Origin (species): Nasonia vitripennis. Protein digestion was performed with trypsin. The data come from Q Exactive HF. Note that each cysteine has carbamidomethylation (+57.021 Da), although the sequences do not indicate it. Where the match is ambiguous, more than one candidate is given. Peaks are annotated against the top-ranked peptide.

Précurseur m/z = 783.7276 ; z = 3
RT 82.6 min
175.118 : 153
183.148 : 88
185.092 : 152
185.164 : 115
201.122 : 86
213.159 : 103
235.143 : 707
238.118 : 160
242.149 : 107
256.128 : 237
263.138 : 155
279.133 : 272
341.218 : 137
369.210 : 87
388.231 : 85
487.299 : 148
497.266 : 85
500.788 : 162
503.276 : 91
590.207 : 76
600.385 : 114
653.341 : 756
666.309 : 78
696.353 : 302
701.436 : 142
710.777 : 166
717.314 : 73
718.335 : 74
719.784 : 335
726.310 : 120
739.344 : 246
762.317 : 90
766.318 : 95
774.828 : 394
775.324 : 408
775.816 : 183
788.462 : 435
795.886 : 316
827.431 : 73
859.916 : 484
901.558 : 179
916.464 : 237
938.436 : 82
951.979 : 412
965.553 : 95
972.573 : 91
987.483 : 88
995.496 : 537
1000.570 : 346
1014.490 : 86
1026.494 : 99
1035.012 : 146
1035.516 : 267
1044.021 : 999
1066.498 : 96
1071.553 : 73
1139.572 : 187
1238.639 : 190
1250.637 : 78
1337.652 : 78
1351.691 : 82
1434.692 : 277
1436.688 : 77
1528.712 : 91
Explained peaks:
ion	m/z
y(1)	175.118
y(5)	653.341
y(12)++	739.344
y(13)++	795.886
y(14)++	859.916
y(15)++	916.464
y(16)++	951.979
y(17)++	995.496
y(18)++	1044.021
y(18)+++	696.353
b(2)	263.138
y(18)-H2O++	1035.012
y(18)-NH3++	1035.516
a(2)	235.143
internal PS	185.092
internal PSA-H2O	238.118
internal LQ	242.149
internal PSA	256.128
internal PSAL	369.210
Possible identities:
* YVPSALQLFSTSMRDPAFYR - 90%
PTMs: none; Theoretical neutral mass: 2348.1623 Da; Explained intensity: 50%; Backbone bonds with an ion: 9 of 19; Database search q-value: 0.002; Neutral mass: 2348.161 Da; Termini: one end was not made by the enzyme; Residues the ladder does not order: Y1-V2, F9-D15, P16-Y19